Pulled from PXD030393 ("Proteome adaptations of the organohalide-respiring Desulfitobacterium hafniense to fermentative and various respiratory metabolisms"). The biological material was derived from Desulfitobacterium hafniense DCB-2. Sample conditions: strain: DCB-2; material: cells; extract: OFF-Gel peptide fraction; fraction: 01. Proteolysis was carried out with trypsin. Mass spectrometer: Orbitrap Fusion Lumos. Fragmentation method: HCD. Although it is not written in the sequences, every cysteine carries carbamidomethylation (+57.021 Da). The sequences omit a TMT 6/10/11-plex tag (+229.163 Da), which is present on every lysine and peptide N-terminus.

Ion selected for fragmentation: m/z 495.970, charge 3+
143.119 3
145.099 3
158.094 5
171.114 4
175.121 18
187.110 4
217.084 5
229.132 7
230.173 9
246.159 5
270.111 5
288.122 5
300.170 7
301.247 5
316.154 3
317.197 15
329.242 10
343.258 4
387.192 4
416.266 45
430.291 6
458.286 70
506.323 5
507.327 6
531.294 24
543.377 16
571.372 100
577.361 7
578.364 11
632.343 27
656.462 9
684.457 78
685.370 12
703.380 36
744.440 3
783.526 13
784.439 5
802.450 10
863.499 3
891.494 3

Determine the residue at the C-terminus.
The residue is arginine (R).

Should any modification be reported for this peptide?
No, none to report.

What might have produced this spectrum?
#1 VELLVATDVAAR - very strong, 99%

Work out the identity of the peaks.
143.119: internal VA-CO
158.094: y1-NH3
171.114: internal VA
175.121: y1
217.084: internal TD
229.132: y2-NH3
230.173: whole tag
246.159: y2
270.111: internal ATD-H2O
288.122: internal ATD
300.170: y3-NH3
301.247: a1
316.154: internal TDV
317.197: y3
329.242: b1
387.192: internal VATD
416.266: y4
430.291: a2
458.286: b2
531.294: y5
543.377: a3
571.372: b3
632.343: y6
656.462: a4
684.457: b4
685.370: y7-H2O
703.380: y7
783.526: b5
784.439: y8-H2O
802.450: y8

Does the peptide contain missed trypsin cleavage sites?
No missed sites.

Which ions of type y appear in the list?
y1, y2, y3, y4, y5, y6, y7 and y8.

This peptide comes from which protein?
ATP-dependent RNA helicase CshA (Dhaf_3118, B8G080), residues 297 to 308.